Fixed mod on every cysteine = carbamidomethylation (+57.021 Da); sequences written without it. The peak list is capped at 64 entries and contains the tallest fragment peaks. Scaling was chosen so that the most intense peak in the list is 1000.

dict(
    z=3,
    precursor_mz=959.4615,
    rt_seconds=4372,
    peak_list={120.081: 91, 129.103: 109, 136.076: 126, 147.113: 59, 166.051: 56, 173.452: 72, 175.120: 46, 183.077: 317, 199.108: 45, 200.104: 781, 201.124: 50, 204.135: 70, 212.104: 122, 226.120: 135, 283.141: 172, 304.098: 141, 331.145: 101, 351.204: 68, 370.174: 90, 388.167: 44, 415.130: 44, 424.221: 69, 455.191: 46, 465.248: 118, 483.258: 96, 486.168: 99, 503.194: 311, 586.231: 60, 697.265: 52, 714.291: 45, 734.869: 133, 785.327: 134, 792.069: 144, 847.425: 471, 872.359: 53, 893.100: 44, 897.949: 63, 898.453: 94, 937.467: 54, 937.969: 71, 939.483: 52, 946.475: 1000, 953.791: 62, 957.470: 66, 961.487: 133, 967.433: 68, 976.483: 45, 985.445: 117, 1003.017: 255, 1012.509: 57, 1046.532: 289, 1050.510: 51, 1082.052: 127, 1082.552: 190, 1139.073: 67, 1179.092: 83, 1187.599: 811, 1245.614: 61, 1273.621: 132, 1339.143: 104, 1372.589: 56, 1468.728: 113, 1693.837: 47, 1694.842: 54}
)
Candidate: AQMGDPNASLPTPQPVMMRPMFGAFGK, high
Modifications: none | Elemental formula: C126H198N34O35S4 | Theoretical neutral mass: 2875.3642 Da | Explained intensity: 86% | Bonds covered: 15 of 26 | Termini: one end was not made by the enzyme
Peaks accounted for: imm(F) at 120.081 | y1-H2O at 129.103 | y1 at 147.113 | b2-NH3 at 183.077 | int. PT at 199.108 | b2 at 200.104 | int. SL at 201.124 | y2 at 204.135 | int. PN at 212.104 | int. PQ at 226.120 | int. PNA at 283.141 | int. MGD at 304.098 | b3 at 331.145 | y3 at 351.204 | int. PNAS at 370.174 | b4 at 388.167 | int. PTPQ at 424.221 | int. PNASL at 483.258 | b5-NH3 at 486.168 | b5 at 503.194 | b7-NH3 at 697.265 | b7 at 714.291 | y13++ at 734.869 | b8 at 785.327 | y15++ at 847.425 | b9 at 872.359 | y25+++ at 893.100 | y16++ at 897.949 | y16++ isotope at 898.453 | y17-H2O++ at 937.467 | y17-NH3++ at 937.969 | y17++ at 946.475 | parent-NH3+++ at 953.791 | b10-H2O at 967.433 | b10 at 985.445 | y18++ at 1003.017 | y19++ at 1046.532 | y20++ at 1082.052 | y20++ isotope at 1082.552 | y21++ at 1139.073 | y22-NH3++ at 1179.092 | y22++ at 1187.599 | y24++ at 1273.621 | y25++ at 1339.143 | y13 at 1468.728 | y15 at 1693.837 | y15 isotope at 1694.842

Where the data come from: Sample details: organism: mouse cecal microbiota; treatment: 100% U-13C glucose labelling; medium: deoxygenated M9 medium with 0.3 g/L sodium thioglycolate; setting: anaerobic incubation. Peptides were produced with trypsin as the protease. Run on Orbitrap Fusion Lumos, fragmented with HCD.